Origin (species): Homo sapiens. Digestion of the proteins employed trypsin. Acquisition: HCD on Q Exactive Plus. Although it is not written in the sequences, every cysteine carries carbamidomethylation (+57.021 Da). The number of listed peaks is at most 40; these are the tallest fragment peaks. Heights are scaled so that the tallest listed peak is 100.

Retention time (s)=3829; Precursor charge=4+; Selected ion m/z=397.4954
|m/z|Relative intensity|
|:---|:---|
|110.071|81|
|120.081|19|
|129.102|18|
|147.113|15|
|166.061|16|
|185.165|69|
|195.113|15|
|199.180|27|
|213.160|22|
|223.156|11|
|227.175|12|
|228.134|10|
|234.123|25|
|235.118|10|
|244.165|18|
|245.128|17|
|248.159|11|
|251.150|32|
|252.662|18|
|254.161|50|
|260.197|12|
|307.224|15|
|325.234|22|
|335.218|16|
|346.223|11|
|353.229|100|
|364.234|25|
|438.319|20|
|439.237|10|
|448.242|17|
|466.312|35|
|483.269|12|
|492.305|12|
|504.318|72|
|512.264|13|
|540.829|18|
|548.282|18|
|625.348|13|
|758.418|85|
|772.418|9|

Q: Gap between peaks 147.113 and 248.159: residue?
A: The spacing of 101.046 matches threonine (T), whose residue mass is 101.048.

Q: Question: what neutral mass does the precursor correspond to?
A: Mass (neutral) 1585.952 Da, computed as (m/z − 1.00728) × 4.

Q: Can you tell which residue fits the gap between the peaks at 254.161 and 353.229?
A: A difference of 99.068 is observed; it matches valine (V), residue mass 99.068.

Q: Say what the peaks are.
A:
y(1) +K: 147.113
y(2) +T: 248.159
y(5) +GGW: 548.282
y(7) +PL: 758.418
y(8) 2+ +H: 448.242
b(2) +RP: 254.161
b(3) +V: 353.229
b(4) +L: 466.312
y(1)-H2O: 129.102
y(8)-H2O 2+: 439.237
b(3)-H2O: 335.218
a(3): 325.234
a(4): 438.319
int. VL-CO: 185.165
int. LL-CO: 199.180
int. VL: 213.160
int. LH-CO: 223.156
int. LL: 227.175
int. LGG: 228.134
int. HP: 235.118
int. LH: 251.150
int. LLH: 364.234
imm. H: 110.071

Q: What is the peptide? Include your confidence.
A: RPVLLLHPLGGWTK, probability 99%

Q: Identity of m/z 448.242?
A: The peak at m/z 448.242 is the ion y(8) 2+, which here means the last 8 residues (HPLGGWTK), charge 2+.

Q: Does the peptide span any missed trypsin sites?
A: The peptide contains none.